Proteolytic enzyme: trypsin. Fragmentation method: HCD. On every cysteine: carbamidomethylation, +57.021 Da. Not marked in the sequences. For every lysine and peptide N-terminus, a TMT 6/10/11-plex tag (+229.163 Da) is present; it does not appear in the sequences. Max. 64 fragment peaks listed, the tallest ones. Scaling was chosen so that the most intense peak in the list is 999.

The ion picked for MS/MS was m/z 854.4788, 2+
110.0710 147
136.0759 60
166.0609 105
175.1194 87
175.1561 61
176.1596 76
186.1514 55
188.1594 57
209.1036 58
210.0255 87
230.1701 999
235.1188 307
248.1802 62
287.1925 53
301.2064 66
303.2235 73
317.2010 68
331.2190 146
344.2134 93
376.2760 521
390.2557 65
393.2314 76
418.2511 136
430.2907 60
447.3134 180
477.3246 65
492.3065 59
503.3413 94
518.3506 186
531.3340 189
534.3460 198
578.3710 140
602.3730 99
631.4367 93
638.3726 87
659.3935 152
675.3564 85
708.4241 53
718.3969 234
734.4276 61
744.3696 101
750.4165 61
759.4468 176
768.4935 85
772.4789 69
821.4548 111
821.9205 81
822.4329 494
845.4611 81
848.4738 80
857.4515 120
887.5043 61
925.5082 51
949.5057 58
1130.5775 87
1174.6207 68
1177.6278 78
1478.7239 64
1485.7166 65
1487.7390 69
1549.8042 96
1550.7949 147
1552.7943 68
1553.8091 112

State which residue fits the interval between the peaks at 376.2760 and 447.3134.
Gap 71.0374: alanine (A), residue mass 71.0371.

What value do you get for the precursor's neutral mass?
1706.943 Da, i.e. (m/z − 1.00728) × 2.

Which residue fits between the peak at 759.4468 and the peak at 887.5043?
The peaks are 128.0575 apart, matching glutamine (Q) with residue mass 128.0586.

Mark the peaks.
- 376.2760: y1
- 447.3134: y2
- 534.3460: y3
- 750.4165: y5
- 821.4548: y6
- 1177.6278: y9
- 331.2190: b1
- 430.2907: b2
- 531.3340: b3
- 759.4468: b5
- 887.5043: b6
- 1174.6207: b9
- 303.2235: a1
- 503.3413: a3
- 230.1701: cleaved tag

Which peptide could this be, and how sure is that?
{"TVTLDQATDSAK": "secure"}